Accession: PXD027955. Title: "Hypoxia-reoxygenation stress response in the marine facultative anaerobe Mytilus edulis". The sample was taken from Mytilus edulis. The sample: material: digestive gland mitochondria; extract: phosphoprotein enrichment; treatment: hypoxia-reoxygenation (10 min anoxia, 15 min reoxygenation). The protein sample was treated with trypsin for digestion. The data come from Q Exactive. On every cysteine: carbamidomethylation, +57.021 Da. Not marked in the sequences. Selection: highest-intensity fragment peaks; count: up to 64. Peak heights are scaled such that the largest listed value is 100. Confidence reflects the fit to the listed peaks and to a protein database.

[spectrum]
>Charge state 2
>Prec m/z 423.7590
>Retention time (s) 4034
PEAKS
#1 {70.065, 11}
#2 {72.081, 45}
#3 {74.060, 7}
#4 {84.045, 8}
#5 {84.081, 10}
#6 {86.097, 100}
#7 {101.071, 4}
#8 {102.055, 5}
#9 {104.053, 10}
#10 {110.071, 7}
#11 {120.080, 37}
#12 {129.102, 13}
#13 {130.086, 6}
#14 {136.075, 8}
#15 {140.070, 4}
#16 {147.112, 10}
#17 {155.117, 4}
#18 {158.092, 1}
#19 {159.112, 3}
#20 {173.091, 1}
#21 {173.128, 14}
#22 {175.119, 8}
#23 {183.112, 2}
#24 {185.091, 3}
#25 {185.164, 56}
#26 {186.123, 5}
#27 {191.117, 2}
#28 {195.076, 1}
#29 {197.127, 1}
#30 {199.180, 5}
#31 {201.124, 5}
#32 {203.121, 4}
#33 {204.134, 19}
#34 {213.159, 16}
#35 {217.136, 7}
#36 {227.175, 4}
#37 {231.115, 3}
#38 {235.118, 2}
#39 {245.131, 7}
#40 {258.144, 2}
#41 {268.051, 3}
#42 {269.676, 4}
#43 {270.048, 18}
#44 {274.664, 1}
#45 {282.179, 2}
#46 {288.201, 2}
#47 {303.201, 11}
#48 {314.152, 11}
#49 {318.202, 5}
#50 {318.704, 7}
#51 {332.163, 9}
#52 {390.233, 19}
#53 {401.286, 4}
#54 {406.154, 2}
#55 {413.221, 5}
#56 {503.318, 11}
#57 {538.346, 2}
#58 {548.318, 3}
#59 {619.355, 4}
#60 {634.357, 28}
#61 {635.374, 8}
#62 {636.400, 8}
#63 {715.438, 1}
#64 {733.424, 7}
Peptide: LVMLSVGK [confident]
PTMs: none
Error: -1.2 ppm
Cleavages seen: 7 of 7
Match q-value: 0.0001
From protein: SLC25A2_15 (MEDL_43792, A0A8S3TBP2)
Taxon: Mytilus edulis
Residues whose order the peaks leave open: none
Peak identities: 147.112: y1; 204.134: y2; 303.201: y3; 390.233: y4; 503.318: y5; 634.357: y6; 733.424: y7; 213.159: b2; 129.102: y1-H2O; 130.086: y1-NH3; 186.123: y2-H2O; 185.164: a2; 173.128: internal LS-CO; 183.112: internal LS-H2O; 201.124: internal LS; 203.121: internal VM-CO; 217.136: internal ML-CO; 231.115: internal VM; 245.131: internal ML; 314.152: internal MLS-H2O; 332.163: internal MLS; 72.081: imm V; 84.081: imm K-NH3; 86.097: imm L/I; 104.053: imm M